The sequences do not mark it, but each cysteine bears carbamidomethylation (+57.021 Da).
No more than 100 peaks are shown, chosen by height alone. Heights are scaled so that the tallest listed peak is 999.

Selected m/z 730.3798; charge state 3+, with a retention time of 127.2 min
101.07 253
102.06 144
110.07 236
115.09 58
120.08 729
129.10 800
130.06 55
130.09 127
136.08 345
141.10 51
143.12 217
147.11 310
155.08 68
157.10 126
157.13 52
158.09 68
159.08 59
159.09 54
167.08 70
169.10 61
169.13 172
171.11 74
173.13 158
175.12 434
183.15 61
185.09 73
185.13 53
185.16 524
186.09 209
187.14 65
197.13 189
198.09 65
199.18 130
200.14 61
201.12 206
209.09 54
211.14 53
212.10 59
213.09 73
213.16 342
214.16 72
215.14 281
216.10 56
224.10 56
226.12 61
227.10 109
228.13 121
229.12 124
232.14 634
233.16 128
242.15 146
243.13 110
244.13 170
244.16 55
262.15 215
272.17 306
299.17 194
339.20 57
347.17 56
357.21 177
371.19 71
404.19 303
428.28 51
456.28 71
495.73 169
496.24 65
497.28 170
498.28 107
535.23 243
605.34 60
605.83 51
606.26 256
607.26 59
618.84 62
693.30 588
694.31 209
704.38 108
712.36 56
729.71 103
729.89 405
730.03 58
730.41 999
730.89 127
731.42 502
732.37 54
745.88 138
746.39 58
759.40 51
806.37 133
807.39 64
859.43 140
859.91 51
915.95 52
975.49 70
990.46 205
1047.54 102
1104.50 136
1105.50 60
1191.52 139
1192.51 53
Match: LVSGVLGSALTSGGPSLSAMGN[Deamidated]GR - high
Elemental formula: C91H157N27O33S
Calculated monoisotopic mass: 2188.1158 Da
Precursor mass error: +0.8 ppm
Ion assignments: 158.09 = y1-NH3 | 175.12 = y1 | 185.16 = a2 | 198.09 = int. GSA-H2O | 212.10 = int. GGP | 213.16 = b2 | 216.10 = int. GSA | 232.14 = y2 | 339.20 = b4-H2O | 347.17 = y3 | 357.21 = b4 | 404.19 = y4 | 428.28 = a5 | 456.28 = b5 | 495.73 = y10(2+) | 496.24 = y10(2+) 13C | 535.23 = y5 | 606.26 = y6 | 607.26 = y6 13C | 693.30 = y7 | 806.37 = y8 | 990.46 = y10 | 1104.50 = y12 | 1105.50 = y12 13C | 1191.52 = y13

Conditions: The sample derives from Homo sapiens. Conditions of this sample: strain: primary erythroid progenitor (CFU-E) cells; material: whole cell lysate; clinical group: healthy donor; treatment: unstimulated, growth factor deprived; method: label-free LC-MS/MS, Q Exactive. Protease used: trypsin. Fragmentation: HCD.